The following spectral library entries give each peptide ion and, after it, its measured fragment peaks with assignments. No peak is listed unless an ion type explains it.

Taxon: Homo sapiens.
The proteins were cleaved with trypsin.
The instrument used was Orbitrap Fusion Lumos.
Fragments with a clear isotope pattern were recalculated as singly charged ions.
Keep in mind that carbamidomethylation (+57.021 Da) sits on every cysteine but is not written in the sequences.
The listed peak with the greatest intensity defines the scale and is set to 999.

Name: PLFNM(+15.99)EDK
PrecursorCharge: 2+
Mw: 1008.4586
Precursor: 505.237
productMz: [84.080, 86.096, 102.055, 120.081, 129.102, 130.086, 147.113, 183.150, 211.145, 262.141, 358.215, 373.173, 375.205, 391.184, 392.117, 409.158, 474.222, 538.219, 588.267, 635.238, 652.268, 735.338, 799.337, 848.423, 912.419]
intensity: [99, 127, 52, 153, 157, 103, 183, 999, 309, 148, 29, 51, 32, 67, 45, 52, 111, 120, 223, 44, 167, 708, 503, 422, 284]
assignment: ["imm. K-NH3", "imm. L/I", "imm. E", "imm. F", "y1-H2O", "y1-NH3", "y1", "a2", "b2", "y2", "b3", "y3-H2O", "int LFN", "y3", "int M(+15.99)ED", "int FNM(+15.99)", "y4-CH4SO", "y4", "y5-CH4SO", "y5-NH3", "y5", "y6-CH4SO", "y6", "y7-CH4SO", "y7"]
Certainty: confident, 99%